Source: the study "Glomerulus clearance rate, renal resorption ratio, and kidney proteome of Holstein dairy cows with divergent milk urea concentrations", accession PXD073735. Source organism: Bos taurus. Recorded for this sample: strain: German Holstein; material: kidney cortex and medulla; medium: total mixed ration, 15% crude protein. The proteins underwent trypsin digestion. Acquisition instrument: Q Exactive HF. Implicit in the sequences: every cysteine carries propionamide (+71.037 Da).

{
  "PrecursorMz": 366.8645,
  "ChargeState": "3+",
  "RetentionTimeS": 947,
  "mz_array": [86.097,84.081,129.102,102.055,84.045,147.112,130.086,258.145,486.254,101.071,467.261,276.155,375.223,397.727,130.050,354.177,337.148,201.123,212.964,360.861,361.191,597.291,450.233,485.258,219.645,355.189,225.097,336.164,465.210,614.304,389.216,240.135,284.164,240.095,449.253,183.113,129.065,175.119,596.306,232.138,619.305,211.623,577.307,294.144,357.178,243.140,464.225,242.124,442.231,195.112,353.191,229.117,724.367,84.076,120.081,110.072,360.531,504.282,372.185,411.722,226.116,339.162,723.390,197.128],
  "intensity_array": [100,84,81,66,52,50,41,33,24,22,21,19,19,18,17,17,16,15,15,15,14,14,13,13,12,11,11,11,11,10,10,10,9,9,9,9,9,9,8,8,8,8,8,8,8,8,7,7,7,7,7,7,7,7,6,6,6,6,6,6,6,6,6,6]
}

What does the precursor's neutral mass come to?
(m/z − 1.00728) × 3 = 1097.572 Da.

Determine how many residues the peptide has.
It has 9 residues.

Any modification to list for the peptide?
Yep: cyclisation to pyroglutamate on the N-terminus.

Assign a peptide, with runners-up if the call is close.
1. (-17.03)-QNKLEQVEK (99%)

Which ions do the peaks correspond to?
147.112 = y1 +K, 276.155 = y2 +E, 375.223 = y3 +V, 354.177 = b3 +(-17.03)-QNK, 467.261 = b4 +L, 596.306 = b5 +E, 724.367 = b6 +Q, 129.102 = y1-H2O, 130.086 = y1-NH3, 258.145 = y2-H2O, 486.254 = y4-NH3, 243.140 = y4-H2O²⁺, 336.164 = b3-H2O, 337.148 = b3-NH3, 449.253 = b4-H2O, 450.233 = b4-NH3, 84.045 = a1, 360.861 = p-H2O³⁺, 361.191 = p-NH3³⁺, 201.123 = int(VE-CO), 229.117 = int(VE), 357.178 = int(EQV), 84.081 = K-NH3 immonium, 86.097 = L/I immonium, 101.071 = Q immonium, 102.055 = E immonium

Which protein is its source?
ATP synthase peripheral stalk subunit OSCP, mitochondrial (ATP5PO, P13621), residues 52 to 60 (other genes whose proteins hold it: 1).

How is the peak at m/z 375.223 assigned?
m/z 375.223 is assigned as y3, that is, the last 3 residues (VEK), charge 1+.

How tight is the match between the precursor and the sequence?
The calculated m/z comes out at 366.8645, for an error of 0.0 ppm.

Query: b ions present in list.
b3, b4, b5 and b6.